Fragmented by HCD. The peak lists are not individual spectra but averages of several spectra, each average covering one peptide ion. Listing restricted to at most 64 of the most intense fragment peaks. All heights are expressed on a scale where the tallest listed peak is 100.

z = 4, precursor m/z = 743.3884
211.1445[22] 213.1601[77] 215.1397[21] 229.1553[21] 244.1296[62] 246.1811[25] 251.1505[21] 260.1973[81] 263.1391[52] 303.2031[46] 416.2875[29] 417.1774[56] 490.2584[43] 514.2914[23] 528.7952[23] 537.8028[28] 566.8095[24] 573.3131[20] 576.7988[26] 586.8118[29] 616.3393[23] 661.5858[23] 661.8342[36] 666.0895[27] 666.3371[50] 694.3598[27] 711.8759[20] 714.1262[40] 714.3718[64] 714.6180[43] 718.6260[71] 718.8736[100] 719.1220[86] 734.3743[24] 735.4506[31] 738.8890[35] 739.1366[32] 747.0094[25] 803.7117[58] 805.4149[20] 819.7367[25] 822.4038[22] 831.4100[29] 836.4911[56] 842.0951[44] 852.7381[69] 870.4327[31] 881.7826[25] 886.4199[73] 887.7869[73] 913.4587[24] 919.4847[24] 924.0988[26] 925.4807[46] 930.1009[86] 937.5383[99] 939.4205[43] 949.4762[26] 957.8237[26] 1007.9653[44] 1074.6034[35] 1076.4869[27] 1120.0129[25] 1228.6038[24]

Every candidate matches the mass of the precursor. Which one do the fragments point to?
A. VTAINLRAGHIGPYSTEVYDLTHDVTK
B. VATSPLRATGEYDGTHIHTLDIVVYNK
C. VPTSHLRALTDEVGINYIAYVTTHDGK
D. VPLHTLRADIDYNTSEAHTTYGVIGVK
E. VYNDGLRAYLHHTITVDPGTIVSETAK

Pick D, VPLHTLRADIDYNTSEAHTTYGVIGVK. Totals of matched b and y ions: 1 for A, 3 for B, 4 for C, 18 for D and 2 for E.

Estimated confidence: firm
Fragment annotation: 718.8736 y26^4 13C, 937.5383 y9, 719.1220 y26^4 13C2, 887.7869 y24^3, 718.6260 y26^4, 836.4911 y8, 666.3371 y24^4 13C, 303.2031 y3, 925.4807 y25^3, 842.0951 y23^3, 738.8890 precursor-H2O^4, 1074.6034 y10, 739.1366 precursor-NH3^4, 870.4327 y16^2, 735.4506 y7, 416.2875 y4, 537.8028 y10^2, 694.3598 y25^4, 666.0895 y24^4, 957.8237 y26^3, 246.1811 y2, 1228.6038 b22^2, 913.4587 b16^2, 616.3393 b11^2, 528.7952 y10-H2O^2, 215.1397 b4-H2O^2, 229.1553 y2-NH3, 805.4149 b14^2, 573.3131 y11^2